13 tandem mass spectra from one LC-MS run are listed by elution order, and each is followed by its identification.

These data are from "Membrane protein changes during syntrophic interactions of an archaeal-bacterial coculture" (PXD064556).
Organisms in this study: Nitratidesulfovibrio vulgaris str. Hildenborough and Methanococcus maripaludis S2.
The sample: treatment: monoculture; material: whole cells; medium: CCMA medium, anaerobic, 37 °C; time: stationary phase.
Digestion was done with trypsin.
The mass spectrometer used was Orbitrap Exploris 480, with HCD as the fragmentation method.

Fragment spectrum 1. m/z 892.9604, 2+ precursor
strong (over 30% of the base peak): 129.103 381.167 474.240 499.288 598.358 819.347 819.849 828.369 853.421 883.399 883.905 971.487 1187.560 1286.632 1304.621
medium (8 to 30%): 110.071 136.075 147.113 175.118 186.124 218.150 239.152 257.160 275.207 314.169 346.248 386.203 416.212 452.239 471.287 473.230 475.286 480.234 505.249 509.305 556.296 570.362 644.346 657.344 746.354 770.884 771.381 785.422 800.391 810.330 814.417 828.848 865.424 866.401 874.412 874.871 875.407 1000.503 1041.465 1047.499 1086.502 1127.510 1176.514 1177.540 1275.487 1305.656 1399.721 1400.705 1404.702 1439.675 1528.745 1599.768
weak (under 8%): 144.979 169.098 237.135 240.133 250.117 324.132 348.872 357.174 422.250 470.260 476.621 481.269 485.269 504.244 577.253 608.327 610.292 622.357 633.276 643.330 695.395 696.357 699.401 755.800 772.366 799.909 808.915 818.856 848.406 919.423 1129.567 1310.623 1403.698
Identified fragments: 147.11 y(1); 218.15 y(2); 346.25 y(3); 475.29 y(4); 622.36 y(5); 785.42 y(6); 971.49 y(8); 1086.50 y(9); 1187.56 y(10); 1286.63 y(11); 1399.72 y(12); 1528.75 y(13); 1599.77 y(14); 800.39 y(14)^2; 186.12 b(2); 257.16 b(3); 386.20 b(4); 499.29 b(5); 598.36 b(6); 699.40 b(7); 814.42 b(8); 1000.50 b(10); 1310.62 b(12); 1439.68 b(13); 129.10 y(1)-H2O; 169.10 b(2)-NH3; 239.15 b(3)-H2O; 240.13 b(3)-NH3; 481.27 b(5)-H2O; 570.36 a(6); 314.17 AEI internal; 136.08 imm. Y
Candidate peptides:
1) GKAEIVTDGEYFEKAK [near certain]
Bond coverage: 13 of 15 | Protein: Pyridoxamine 5'-phosphate oxidase N-terminal domain-containing protein (MMP0624, Q6LZK3) | Position in protein: 78-93 | Organism: Methanococcus maripaludis

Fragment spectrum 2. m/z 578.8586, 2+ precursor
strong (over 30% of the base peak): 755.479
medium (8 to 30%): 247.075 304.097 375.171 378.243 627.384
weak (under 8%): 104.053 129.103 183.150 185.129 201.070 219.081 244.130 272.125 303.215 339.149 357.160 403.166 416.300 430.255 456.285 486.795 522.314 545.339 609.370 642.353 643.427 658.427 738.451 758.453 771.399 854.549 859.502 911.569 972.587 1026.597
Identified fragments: 303.22 y(2); 416.30 y(3); 643.43 y(6); 758.45 y(7); 859.50 y(8); 430.26 y(8)^2; 972.59 y(9); 486.80 y(9)^2; 522.31 y(10)^2; 185.13 b(2); 1026.60 y(10)-NH3
Candidate peptides:
1) IAITDGGLIKR [very likely]
Bond coverage: 7 of 10 | Protein: Energy conserving hydrogenase A large subunit (ehaO, Q6LX90) | Position in protein: 305-315 | Organism: Methanococcus maripaludis
Probable second peptide in the scan: MDGVPIELRK/2 at m/z 579.32, with 247.08 b(2); 304.10 b(3); 403.17 b(4); 545.34 y(4); 658.43 y(5); 755.48 y(6); 854.55 y(7); 911.57 y(8)

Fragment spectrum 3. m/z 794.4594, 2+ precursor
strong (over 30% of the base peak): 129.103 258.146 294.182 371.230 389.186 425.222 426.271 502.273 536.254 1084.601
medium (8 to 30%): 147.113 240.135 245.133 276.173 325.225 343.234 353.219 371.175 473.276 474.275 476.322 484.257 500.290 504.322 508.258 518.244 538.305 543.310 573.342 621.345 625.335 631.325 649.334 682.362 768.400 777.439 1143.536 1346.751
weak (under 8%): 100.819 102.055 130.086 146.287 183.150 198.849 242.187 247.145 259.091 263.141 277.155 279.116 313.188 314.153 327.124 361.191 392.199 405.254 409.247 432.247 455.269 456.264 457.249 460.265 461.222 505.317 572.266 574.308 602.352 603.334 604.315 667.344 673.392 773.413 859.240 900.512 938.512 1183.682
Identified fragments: 147.11 y(1); 432.25 y(4); 602.35 y(6); 673.39 y(7); 900.51 y(10); 1084.60 y(12); 1183.68 y(13); 1346.75 y(14); 242.19 b(2); 405.25 b(3); 504.32 b(4); 129.10 y(1)-H2O; 130.09 y(1)-NH3; 476.32 a(4)
Candidate peptides:
1) KIYVPSGAVAGIDAVK [near certain]
Bond coverage: 8 of 15 | Protein: L-aspartate dehydrogenase (nadX, Q6LZ92) | Position in protein: 117-132 | Organism: Methanococcus maripaludis

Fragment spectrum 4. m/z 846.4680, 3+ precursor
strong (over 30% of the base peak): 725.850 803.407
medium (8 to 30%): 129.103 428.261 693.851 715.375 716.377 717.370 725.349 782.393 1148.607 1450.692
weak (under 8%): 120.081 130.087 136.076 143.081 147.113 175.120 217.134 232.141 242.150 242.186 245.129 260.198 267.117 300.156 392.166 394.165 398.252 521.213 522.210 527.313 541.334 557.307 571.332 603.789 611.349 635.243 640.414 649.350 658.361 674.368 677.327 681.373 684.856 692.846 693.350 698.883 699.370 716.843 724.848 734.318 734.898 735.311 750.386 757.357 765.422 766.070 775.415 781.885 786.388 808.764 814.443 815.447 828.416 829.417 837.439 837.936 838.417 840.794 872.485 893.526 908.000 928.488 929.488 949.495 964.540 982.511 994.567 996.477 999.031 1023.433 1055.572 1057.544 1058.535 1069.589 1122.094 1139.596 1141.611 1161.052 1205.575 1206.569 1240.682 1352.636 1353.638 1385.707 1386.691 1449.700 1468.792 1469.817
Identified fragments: 147.11 y(1); 260.20 y(2); 765.42 y(6); 893.53 y(7); 994.57 y(8); 1141.61 y(9); 1240.68 y(10); 1468.79 y(12); 734.90 y(12)^2; 949.50 y(16)^2; 999.03 y(17)^2; 1055.57 y(18)^2; 1148.61 y(20)^2; 766.07 y(20)^3; 808.76 y(21)^3; 242.19 b(2); 541.33 b(5); 640.41 b(6); 1069.59 b(10); 649.35 b(12)^2; 698.88 b(13)^2; 1139.60 b(20)^2; 129.10 y(1)-H2O; 130.09 y(1)-NH3; 840.79 precursor-NH3^3; 120.08 imm. F; 136.08 imm. Y
Candidate peptides:
1) IKGEIVGKDEPMVFTKEYNVLK [very likely]
Bond coverage: 13 of 21 | Protein: Large ribosomal subunit protein eL20 (rpl18a, Q6M157) | Position in protein: 7-28 | Organism: Methanococcus maripaludis
Probable second peptide in the scan: GAIPFM[Oxidation]ENVGTEPVGR/2 at m/z 845.42, with 175.12 y(1); 232.14 y(2); 242.15 b(3); 428.26 y(4); 557.31 y(5); 715.38 y(7); 814.44 y(8); 928.49 y(9)

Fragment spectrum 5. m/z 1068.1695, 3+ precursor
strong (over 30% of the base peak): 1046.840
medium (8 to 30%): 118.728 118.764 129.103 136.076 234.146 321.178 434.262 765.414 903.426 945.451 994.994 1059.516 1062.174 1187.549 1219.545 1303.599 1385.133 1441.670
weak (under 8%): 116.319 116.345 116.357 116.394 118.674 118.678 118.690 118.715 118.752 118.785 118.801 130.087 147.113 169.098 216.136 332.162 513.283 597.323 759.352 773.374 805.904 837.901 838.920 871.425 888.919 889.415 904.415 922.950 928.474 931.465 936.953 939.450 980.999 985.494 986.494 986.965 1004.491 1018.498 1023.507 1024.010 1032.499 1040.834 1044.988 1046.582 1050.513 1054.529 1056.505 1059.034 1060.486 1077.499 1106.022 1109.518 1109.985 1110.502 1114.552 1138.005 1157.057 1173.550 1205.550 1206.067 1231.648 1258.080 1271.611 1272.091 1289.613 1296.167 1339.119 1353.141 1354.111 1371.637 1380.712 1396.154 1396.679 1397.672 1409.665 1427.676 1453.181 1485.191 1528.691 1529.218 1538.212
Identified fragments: 147.11 y(1); 234.15 y(2); 321.18 y(3); 434.26 y(4); 597.32 y(5); 765.41 y(7); 928.47 y(8); 985.49 y(9); 1114.55 y(10); 1397.67 y(13); 1528.69 y(14); 1157.06 y(21)^2; 939.45 y(25)^3; 1303.60 b(11); 773.37 b(13)^2; 837.90 b(14)^2; 903.43 b(15)^2; 1044.99 b(18)^2; 1109.52 b(19)^2; 1138.01 b(20)^2; 1219.55 b(21)^2; 1385.13 b(24)^2; 1441.67 b(25)^2; 1485.19 b(26)^2; 129.10 y(1)-H2O; 130.09 y(1)-NH3; 216.14 y(2)-H2O; 1046.84 precursor-CH4SO^3; 1062.17 precursor-H2O^3; 332.16 YPA internal; 136.08 imm. Y
Candidate peptides:
1) WAEAM[Oxidation]REISGRLEEMPGEEGYPAYLSSK [near certain]
Bond coverage: 15 of 27 | Protein: A-type ATP synthase subunit A (atpA, Q6LYE7) | Position in protein: 334-361 | Organism: Methanococcus maripaludis

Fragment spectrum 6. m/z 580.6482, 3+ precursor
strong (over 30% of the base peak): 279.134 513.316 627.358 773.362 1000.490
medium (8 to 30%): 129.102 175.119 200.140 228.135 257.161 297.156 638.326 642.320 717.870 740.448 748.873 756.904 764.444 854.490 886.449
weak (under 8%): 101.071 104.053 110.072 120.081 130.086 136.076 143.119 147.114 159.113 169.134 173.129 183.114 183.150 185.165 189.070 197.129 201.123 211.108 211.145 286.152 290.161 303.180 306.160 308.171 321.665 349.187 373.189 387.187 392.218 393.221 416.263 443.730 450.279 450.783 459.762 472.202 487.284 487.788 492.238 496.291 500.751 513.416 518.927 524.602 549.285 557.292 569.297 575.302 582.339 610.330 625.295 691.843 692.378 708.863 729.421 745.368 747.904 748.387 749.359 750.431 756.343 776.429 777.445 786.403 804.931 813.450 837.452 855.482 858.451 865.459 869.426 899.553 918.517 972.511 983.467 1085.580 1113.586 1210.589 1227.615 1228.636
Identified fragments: 175.12 y(1); 303.18 y(2); 416.26 y(3); 513.32 y(4); 257.16 y(4)^2; 627.36 y(5); 740.45 y(6); 854.49 y(7); 692.38 y(11)^2; 756.90 y(12)^2; 813.45 y(13)^2; 228.14 b(2); 642.32 b(5); 321.67 b(5)^2; 773.36 b(6); 387.19 b(6)^2; 886.45 b(7); 443.73 b(7)^2; 1000.49 b(8); 500.75 b(8)^2; 1113.59 b(9); 557.29 b(9)^2; 1227.62 b(10); 286.15 y(2)-NH3; 496.29 y(4)-NH3; 610.33 y(5)-NH3; 837.45 y(7)-NH3; 747.90 y(12)-H2O^2; 748.39 y(12)-NH3^2; 804.93 y(13)-NH3^2; 211.11 b(2)-NH3; 625.30 b(5)-NH3; 756.34 b(6)-NH3; 869.43 b(7)-NH3; 983.47 b(8)-NH3; 492.24 b(8)-NH3^2; 1210.59 b(10)-NH3; 200.14 a(2); 745.37 a(6); 858.45 a(7); 1085.58 a(9); 183.15 PI-CO internal; 211.15 PI internal; 101.07 imm. Q; 104.05 imm. M
Candidate peptides:
1) NLEREMINLNPIQR [near certain]
Bond coverage: 12 of 13 | Protein: O-phospho-L-seryl-tRNA:Cys-tRNA synthase (MMP1240, Q6LXV6) | Position in protein: 14-27 | Organism: Methanococcus maripaludis

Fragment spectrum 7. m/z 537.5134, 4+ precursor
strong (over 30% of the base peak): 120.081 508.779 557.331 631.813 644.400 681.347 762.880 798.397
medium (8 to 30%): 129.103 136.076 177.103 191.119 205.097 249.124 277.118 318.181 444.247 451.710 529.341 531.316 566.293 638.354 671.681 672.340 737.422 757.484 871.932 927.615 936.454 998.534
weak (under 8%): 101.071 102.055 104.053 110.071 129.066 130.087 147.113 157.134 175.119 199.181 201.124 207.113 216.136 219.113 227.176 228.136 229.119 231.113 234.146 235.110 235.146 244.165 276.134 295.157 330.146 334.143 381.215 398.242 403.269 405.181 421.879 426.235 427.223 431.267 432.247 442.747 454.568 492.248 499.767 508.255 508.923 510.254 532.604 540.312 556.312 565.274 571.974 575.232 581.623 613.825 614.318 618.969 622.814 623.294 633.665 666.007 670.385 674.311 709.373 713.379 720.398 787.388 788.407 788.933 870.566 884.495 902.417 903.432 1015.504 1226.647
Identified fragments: 175.12 y(1); 295.16 y(4)^2; 508.78 y(8)^2; 566.29 y(9)^2; 631.81 y(10)^2; 681.35 y(11)^2; 454.57 y(11)^3; 762.88 y(12)^2; 508.92 y(12)^3; 798.40 y(13)^2; 532.60 y(13)^3; 871.93 y(14)^2; 581.62 y(14)^3; 936.45 y(15)^2; 129.07 b(2); 276.13 b(3); 405.18 b(4); 998.53 y(8)-H2O; 672.34 y(11)-H2O^2; 101.07 a(2); 177.10 GF-CO internal; 191.12 FA-CO internal; 205.10 GF internal; 207.11 AY-CO internal; 219.11 FA internal; 235.11 AY internal; 249.12 FE-CO internal; 277.12 FE internal; 334.14 GFE internal; 102.06 imm. E; 104.05 imm. M; 120.08 imm. F; 136.08 imm. Y
Candidate peptides:
1) AGFEFAYVMDGLKEERER [near certain]
Bond coverage: 11 of 17 | Protein: Elongation factor 1-alpha (tuf, Q6LXI1) | Position in protein: 52-69 | Organism: Methanococcus maripaludis
Probable second peptide in the scan: KISDILNADHHVIDINFVKEFSK/5 at m/z 537.29, with 147.11 y(1); 234.15 y(2); 381.22 y(3); 444.25 b(4); 510.25 y(4); 557.33 b(5); 638.35 y(5); 737.42 y(6); 884.50 y(7); 1226.65 y(10)

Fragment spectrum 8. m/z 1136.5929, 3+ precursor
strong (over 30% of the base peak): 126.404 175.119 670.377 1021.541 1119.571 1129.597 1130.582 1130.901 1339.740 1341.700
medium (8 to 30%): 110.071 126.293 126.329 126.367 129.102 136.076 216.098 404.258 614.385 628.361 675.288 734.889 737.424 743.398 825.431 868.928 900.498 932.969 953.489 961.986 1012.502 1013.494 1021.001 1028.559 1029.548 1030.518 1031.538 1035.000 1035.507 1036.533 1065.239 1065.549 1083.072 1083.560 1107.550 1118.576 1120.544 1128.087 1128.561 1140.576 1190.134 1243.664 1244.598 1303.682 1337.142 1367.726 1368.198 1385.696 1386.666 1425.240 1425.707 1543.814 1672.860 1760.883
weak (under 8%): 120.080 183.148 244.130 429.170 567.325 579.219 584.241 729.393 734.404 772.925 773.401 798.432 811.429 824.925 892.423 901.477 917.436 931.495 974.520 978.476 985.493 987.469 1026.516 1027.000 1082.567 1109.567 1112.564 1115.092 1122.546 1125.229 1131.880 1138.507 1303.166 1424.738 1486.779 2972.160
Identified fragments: 175.12 y(1); 404.26 y(3); 567.33 y(4); 737.42 y(6); 900.50 y(7); 1028.56 y(8); 1339.74 y(11); 670.38 y(11)^2; 1486.78 y(12); 1543.81 y(13); 1672.86 y(14); 961.99 y(16)^2; 1082.57 y(18)^2; 1303.17 y(22)^2; 1424.74 y(24)^2; 216.10 b(2); 675.29 b(7); 917.44 b(9); 1030.52 b(10); 1129.60 b(11); 1244.60 b(12); 743.40 b(14)^2; 824.93 b(15)^2; 932.97 b(17)^2; 1035.00 b(19)^2; 1083.56 b(20)^2; 953.49 y(16)-NH3^2; 429.17 b(5)-H2O; 1012.50 b(10)-H2O; 1013.49 b(10)-NH3; 1112.56 b(11)-NH3; 734.40 b(14)-H2O^2; 734.89 b(14)-NH3^2; 1026.52 b(19)-NH3^2; 1130.58 precursor-H2O^3; 1130.90 precursor-NH3^3; 244.13 DK internal; 120.08 imm. F; 136.08 imm. Y; 1035.51 b(19)^2+i; 1425.24 y(24)^2+i
Candidate peptides:
1) TNSGSIDKNIVDKIYSEGFPITQYGLYTKR [near certain]
Bond coverage: 21 of 29 | Protein: Radical SAM core domain-containing protein (MMP1495, Q6LX57) | Position in protein: 10-39 | Organism: Methanococcus maripaludis

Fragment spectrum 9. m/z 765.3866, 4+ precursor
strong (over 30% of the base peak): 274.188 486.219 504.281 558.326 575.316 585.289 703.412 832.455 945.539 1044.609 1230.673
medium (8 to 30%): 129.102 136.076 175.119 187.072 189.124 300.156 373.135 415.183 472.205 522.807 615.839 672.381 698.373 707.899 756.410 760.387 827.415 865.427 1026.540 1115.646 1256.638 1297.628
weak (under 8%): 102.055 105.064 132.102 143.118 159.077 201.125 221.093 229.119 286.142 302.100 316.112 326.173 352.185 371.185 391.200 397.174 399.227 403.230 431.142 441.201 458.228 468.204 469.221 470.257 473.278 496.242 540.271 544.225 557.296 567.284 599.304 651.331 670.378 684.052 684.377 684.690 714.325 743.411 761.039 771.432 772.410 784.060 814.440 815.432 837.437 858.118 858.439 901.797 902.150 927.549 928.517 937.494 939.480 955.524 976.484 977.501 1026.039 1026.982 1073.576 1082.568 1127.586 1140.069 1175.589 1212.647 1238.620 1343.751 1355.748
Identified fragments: 132.10 y(1); 189.12 y(2); 352.19 y(3); 1212.65 b(11); 976.48 b(17)^2; 651.33 b(17)^3; 1082.57 b(19)^2; 1140.07 b(20)^2; 760.39 b(20)^3; 1175.59 b(21)^2; 784.06 b(21)^3; 1297.63 b(23)^2; 865.43 b(23)^3; 441.20 b(4)-H2O; 1073.58 b(19)-H2O^2; 102.06 imm. E; 136.08 imm. Y
Candidate peptides:
1) TEDIQKGIDVLKEHDTEVLDAEDIYGI [very likely]
Bond coverage: 9 of 26 | Protein: Acetohydroxyacid synthase small subunit Related (MMP0716, Q6LZB3) | Position in protein: 115-141 | Organism: Methanococcus maripaludis

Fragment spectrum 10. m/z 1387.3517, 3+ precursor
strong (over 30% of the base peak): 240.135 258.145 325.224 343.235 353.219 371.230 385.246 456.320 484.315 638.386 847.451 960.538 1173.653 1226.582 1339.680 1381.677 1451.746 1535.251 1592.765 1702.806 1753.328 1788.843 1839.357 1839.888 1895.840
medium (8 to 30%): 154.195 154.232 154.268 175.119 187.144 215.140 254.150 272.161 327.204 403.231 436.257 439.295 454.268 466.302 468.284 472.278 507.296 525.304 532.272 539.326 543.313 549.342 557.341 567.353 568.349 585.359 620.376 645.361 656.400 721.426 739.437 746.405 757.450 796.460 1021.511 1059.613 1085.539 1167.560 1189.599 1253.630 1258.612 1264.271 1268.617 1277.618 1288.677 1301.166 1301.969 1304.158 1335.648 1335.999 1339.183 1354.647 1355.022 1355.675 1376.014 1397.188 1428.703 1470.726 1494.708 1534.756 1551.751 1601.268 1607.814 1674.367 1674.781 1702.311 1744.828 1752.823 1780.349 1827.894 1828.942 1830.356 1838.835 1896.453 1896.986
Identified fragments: 175.12 y(1); 403.23 y(3); 532.27 y(4); 645.36 y(5); 746.41 y(6); 847.45 y(7); 960.54 y(8); 1059.61 y(9); 1173.65 y(10); 1288.68 y(11); 1451.75 y(12); 1607.81 y(14); 1827.89 y(16); 1339.18 y(23)^2; 1534.76 y(26)^2; 1702.31 y(29)^2; 1752.82 y(30)^2; 1838.84 y(32)^2; 258.15 b(3); 371.23 b(4); 484.32 b(5); 585.36 b(6); 656.40 b(7); 757.45 b(8); 1085.54 b(20)^2; 1830.36 y(32)-NH3^2; 240.14 b(3)-H2O; 353.22 b(4)-H2O; 466.30 b(5)-H2O; 567.35 b(6)-H2O; 638.39 b(7)-H2O; 739.44 b(8)-H2O; 796.46 b(9)-H2O; 343.24 a(4); 456.32 a(5); 1381.68 precursor-NH3^3; 254.15 GTI-H2O internal; 272.16 GTI internal; 327.20 NVI internal; 385.25 GTII internal; 1339.68 y(23)^2+i; 1535.25 y(26)^2+i
Candidate peptides:
1) VGTIITATGYDEFDATKKEEYGYGVYDNVITTLEVER [near certain]
Bond coverage: 22 of 36 | Protein: H(2)/formate:CoB-CoM heterodisulfide,ferredoxin reductase subunit A (hdrA, Q6LWL2) | Position in protein: 321-357 | Organism: Methanococcus maripaludis

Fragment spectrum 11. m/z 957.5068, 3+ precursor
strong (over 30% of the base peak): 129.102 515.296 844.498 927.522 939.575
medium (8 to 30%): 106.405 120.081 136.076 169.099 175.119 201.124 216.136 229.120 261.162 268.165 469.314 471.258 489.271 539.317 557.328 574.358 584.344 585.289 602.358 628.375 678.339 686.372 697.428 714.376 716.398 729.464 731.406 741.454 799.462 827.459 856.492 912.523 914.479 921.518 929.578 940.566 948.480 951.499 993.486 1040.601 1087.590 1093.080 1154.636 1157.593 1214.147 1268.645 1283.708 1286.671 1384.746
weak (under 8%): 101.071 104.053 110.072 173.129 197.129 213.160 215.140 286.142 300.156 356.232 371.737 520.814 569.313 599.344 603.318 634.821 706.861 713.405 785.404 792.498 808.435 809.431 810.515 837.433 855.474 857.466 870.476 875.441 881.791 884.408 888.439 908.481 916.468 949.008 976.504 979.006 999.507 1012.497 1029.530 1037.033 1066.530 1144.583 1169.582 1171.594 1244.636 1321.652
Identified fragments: 175.12 y(1); 515.30 y(4); 628.38 y(5); 741.45 y(6); 856.49 y(7); 927.52 y(8); 1040.60 y(9); 520.81 y(9)^2; 1154.64 y(10); 1283.71 y(11); 1384.75 y(12); 921.52 y(17)^2; 979.01 y(18)^2; 1093.08 y(20)^2; 1157.59 y(21)^2; 1214.15 y(22)^2; 229.12 b(2); 557.33 b(5); 686.37 b(6); 799.46 b(7); 914.48 b(8); 1029.53 b(9); 1286.67 b(12); 569.31 y(10)-NH3^2; 539.32 b(5)-H2O; 1012.50 b(9)-NH3; 1169.58 b(11)-H2O; 585.29 b(11)-H2O^2; 1268.65 b(12)-H2O; 634.82 b(12)-H2O^2; 678.34 b(13)-H2O^2; 785.40 b(15)-H2O^2; 999.51 b(19)-NH3^2; 201.12 a(2); 951.50 precursor-H2O^3; 300.16 LAD internal
Candidate peptides:
1) DISKLELDDGTVSLTENLADLIPKDR [near certain]
Bond coverage: 18 of 25 | Protein: Indole-3-glycerol phosphate synthase (trpC, Q6LYI3) | Position in protein: 157-182 | Organism: Methanococcus maripaludis

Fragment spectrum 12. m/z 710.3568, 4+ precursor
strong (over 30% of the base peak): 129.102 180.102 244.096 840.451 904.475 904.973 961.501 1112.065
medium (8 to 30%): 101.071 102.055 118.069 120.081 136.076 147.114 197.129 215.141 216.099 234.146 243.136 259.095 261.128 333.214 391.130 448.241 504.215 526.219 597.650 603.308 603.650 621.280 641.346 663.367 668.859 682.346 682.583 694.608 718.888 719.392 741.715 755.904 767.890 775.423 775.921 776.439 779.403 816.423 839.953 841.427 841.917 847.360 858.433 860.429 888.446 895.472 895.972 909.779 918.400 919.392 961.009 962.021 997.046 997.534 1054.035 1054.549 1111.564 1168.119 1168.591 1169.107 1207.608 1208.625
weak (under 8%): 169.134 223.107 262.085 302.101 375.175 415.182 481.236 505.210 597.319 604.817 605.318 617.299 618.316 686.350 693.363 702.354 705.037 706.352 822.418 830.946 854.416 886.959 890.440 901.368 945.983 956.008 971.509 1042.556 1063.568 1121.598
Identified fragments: 147.11 y(1); 234.15 y(2); 333.21 y(3); 448.24 y(4); 663.37 y(6); 776.44 y(7); 1207.61 y(11); 718.89 y(13)^2; 775.42 y(14)^2; 839.95 y(15)^2; 904.48 y(16)^2; 603.31 y(16)^3; 961.01 y(17)^2; 1054.04 y(19)^2; 1111.56 y(20)^2; 1168.12 y(21)^2; 261.13 b(2); 375.18 b(3); 504.22 b(4); 617.30 b(5); 847.36 b(7); 918.40 b(8); 129.10 y(1)-H2O; 830.95 y(15)-H2O^2; 895.47 y(16)-H2O^2; 895.97 y(16)-NH3^2; 197.13 b(2)-CH4SO; 901.37 b(8)-NH3; 302.10 DDA internal; 391.13 M[Oxidation]NE internal; 415.18 IDDA internal; 101.07 imm. Q; 102.06 imm. E; 719.39 y(13)^2+i; 775.92 y(14)^2+i
Candidate peptides:
1) IM[Oxidation]NEIDDAIEEITKSSEQISKDVSK [near certain]
Bond coverage: 18 of 24 | Protein: Methyl-accepting chemotaxis protein (MCP) (MMP0929, Q6LYQ9) | Position in protein: 451-475 | Organism: Methanococcus maripaludis

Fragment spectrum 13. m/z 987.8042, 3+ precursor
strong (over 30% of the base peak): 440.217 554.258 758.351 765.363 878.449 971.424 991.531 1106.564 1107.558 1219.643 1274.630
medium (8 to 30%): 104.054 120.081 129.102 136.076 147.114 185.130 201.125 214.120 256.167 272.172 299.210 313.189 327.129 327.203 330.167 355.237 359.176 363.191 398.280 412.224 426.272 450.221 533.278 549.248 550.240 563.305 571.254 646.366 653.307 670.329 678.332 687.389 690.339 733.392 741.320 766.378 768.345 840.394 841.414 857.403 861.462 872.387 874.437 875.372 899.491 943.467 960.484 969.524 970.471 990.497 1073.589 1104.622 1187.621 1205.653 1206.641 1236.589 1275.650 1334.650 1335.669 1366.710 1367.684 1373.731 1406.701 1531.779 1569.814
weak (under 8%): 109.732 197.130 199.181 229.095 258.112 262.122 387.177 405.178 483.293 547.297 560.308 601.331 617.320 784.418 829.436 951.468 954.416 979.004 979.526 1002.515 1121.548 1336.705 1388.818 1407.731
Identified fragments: 147.11 y(1); 363.19 y(3); 450.22 y(4); 563.31 y(5); 678.33 y(6); 765.36 y(7); 878.45 y(8); 991.53 y(9); 1104.62 y(10); 1219.64 y(11); 1366.71 y(12); 185.13 b(2); 256.17 b(3); 327.20 b(4); 426.27 b(5); 483.29 b(6); 646.37 b(7); 733.39 b(8); 861.46 b(10); 990.50 b(11); 1121.55 b(12); 129.10 y(1)-H2O; 299.21 a(4); 398.28 a(5); 214.12 AAA internal; 313.19 AAAV internal; 104.05 imm. M; 120.08 imm. F; 136.08 imm. Y
Candidate peptides:
1) IAAAVGYSGAEMDMNNFDIIISDISSEK [near certain]
Bond coverage: 21 of 27 | Protein: Glutamate N-acetyltransferase (argJ, P62065) | Position in protein: 317-344 | Organism: Methanococcus maripaludis